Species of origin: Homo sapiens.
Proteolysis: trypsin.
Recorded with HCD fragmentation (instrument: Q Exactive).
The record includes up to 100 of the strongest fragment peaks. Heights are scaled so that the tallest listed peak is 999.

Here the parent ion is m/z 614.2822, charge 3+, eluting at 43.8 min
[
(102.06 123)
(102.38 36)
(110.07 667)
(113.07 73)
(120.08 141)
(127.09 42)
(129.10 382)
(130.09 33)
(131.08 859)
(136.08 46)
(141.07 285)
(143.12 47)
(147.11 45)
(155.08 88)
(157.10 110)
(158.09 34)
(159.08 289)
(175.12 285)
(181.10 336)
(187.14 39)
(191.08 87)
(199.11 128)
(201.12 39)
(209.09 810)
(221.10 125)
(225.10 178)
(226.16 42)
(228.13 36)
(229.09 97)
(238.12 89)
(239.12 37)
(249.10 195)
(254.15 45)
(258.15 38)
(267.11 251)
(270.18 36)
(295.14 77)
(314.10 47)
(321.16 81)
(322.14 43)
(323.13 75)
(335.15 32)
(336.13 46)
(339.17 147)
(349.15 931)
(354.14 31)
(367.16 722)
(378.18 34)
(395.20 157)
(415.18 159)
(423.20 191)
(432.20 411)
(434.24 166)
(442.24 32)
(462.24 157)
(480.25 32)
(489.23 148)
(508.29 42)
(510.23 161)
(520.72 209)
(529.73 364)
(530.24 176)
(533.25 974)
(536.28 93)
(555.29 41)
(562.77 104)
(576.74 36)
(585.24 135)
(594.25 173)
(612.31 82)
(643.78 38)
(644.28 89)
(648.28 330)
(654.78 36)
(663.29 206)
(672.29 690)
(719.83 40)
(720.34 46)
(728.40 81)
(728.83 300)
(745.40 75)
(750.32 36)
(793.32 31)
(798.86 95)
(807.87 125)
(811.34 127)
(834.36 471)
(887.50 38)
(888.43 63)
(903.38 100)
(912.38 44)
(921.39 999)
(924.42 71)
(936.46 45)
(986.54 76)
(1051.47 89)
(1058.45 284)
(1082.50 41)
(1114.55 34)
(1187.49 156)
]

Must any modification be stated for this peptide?
Yes, the peptide is modified: carbamidomethylation on C15.

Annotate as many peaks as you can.
  921.39 y7+
  533.25 y4+
  131.08 int. GT-CO
  209.09 b2-H2O+
  367.16 b4-H2O+
  672.29 y11++
  110.07 immonium H
  834.36 y6+
  432.20 y3+
  129.10 int. GV-CO
  529.73 y8++
  648.28 y5+
  728.83 y12++
  159.08 int. GT
  141.07 int. GT-H2O
  175.12 y1+
  1058.45 y8+
  267.11 int. EH
  520.72 y8-H2O++
  663.29 y11-H2O++
  249.10 int. EH-H2O
  423.20 int. GVEH
  225.10 int. HS
  594.25 y9++
  415.18 y3-NH3+
  1187.49 y9+
  585.24 y9-H2O++
  199.11 a2+
  807.87 y14++
  102.06 a1+
  157.10 int. GV
  903.38 y7-H2O+
  798.86 y14-H2O++
  155.08 int. PG
  336.13 int. EHS-H2O
  127.09 int. PG-CO
  719.83 y12-H2O++
  643.78 y10++
  239.12 int. EH-CO
  270.18 int. LGV
  158.09 y1-NH3+
  480.25 b5-H2O+
  335.15 y2+
  354.14 int. EHS

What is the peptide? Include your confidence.
EPGTLGVEHSWDTPC[Carbamidomethyl]R
Reliability: 99%

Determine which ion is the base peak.
Ion: y7+. m/z: 921.39. Corresponds to the last 7 residues (SWDTPCR), charge 1+.

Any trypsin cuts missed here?
No missed cleavages.

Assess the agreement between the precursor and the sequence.
Calculated m/z: 614.2809; error: +2.0 ppm.